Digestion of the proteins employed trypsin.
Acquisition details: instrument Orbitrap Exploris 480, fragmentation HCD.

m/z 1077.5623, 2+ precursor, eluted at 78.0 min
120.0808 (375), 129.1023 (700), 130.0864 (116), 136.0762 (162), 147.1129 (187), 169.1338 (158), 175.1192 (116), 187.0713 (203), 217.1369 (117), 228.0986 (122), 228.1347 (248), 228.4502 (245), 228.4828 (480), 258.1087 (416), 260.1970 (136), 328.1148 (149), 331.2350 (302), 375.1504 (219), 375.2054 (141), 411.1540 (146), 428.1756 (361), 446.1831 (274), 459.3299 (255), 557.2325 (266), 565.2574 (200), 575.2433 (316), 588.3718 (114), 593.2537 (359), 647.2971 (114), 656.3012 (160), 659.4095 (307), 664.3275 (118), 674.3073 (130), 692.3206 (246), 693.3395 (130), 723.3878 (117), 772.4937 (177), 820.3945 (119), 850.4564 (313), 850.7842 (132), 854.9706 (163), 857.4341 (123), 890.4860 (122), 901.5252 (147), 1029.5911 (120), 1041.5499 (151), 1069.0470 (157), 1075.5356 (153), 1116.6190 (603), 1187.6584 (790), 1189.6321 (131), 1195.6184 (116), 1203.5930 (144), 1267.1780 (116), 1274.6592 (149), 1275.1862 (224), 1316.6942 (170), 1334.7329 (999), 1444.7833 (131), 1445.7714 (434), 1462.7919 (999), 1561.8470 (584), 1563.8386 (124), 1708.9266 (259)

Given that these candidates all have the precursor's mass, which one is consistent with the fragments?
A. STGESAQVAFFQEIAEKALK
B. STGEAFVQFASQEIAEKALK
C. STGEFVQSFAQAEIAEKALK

Answer: B

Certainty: 99%
Fragment matches: {"1334.7329": "y12", "1462.7919": "y13", "1187.6584": "y11", "129.1023": "y1-H2O", "1116.6190": "y10", "1561.8470": "y14", "1445.7714": "y13-NH3", "258.1087": "internal QE", "120.0808": "immonium F", "428.1756": "b5-H2O", "593.2537": "b6", "575.2433": "b6-H2O", "659.4095": "y6", "331.2350": "y3", "446.1831": "b5", "1708.9266": "y15", "459.3299": "y4", "228.1347": "internal VQ", "692.3206": "b7", "375.1504": "b4", "187.0713": "internal GE", "147.1129": "y1", "772.4937": "y7", "854.9706": "y15^2", "1069.0470": "parent-NH3^2", "901.5252": "y8", "375.2054": "internal FVQ", "260.1970": "y2", "1444.7833": "y13-H2O", "674.3073": "b7-H2O", "890.4860": "y16^2", "228.0986": "b3-H2O", "1029.5911": "y9", "820.3945": "b8", "664.3275": "a7", "723.3878": "y13-NH3^2", "130.0864": "y1-NH3", "588.3718": "y5"}